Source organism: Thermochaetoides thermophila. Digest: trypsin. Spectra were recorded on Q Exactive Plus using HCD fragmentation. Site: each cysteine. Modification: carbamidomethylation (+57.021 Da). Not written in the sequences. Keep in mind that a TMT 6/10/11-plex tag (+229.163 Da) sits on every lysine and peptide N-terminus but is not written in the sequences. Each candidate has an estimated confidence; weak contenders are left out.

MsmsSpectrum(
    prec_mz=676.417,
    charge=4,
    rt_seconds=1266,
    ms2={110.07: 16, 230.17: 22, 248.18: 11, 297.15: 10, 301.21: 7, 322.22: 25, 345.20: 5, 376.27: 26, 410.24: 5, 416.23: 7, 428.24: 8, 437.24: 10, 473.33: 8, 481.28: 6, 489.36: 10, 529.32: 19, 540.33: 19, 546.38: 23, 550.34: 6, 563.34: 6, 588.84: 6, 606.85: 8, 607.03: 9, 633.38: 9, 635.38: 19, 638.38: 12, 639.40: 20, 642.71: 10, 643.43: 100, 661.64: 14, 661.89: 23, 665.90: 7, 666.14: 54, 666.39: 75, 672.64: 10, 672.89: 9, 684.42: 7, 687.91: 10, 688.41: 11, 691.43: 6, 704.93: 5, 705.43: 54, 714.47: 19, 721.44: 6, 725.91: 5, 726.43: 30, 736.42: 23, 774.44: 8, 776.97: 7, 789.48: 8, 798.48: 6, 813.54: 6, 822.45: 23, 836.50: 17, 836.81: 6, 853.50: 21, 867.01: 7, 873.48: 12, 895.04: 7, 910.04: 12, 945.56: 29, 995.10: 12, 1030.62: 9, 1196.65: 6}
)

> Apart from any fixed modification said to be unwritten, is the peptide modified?
No reportable modification.

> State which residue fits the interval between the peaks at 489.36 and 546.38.
Between the peaks lies a gap of 57.02, matching glycine (G), for which the residue mass is 57.02.

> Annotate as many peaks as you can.
cleaved tag	230.17
int. PAQ	297.15
b1+	301.21
y4++	322.22
y1+	376.27
int. PAQL	410.24
int. PAQLA	481.28
y2+	489.36
b4+	540.33
y3+	546.38
b5+	639.40
y4+	643.43
int. PTQK	684.42
b10++	705.43
y5+	714.47
b6+	726.43
b12++	789.48
y6+	813.54
b13++	853.50
b14++	910.04
b15++	945.56
b16++	995.10
b17++	1030.62

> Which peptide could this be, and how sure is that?
APAAVSPTQKPAQLAVAPGLK (near certain)

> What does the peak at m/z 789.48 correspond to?
At m/z 789.48 the ion is b12++, which denotes the first 12 residues (APAAVSPTQKPA), charge 2+.

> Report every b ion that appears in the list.
b1, b4, b5, b6, b10, b12, b13, b14, b15, b16 and b17.

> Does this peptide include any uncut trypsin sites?
No missed cleavages.

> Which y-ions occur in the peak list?
y1, y2, y3, y4, y5 and y6.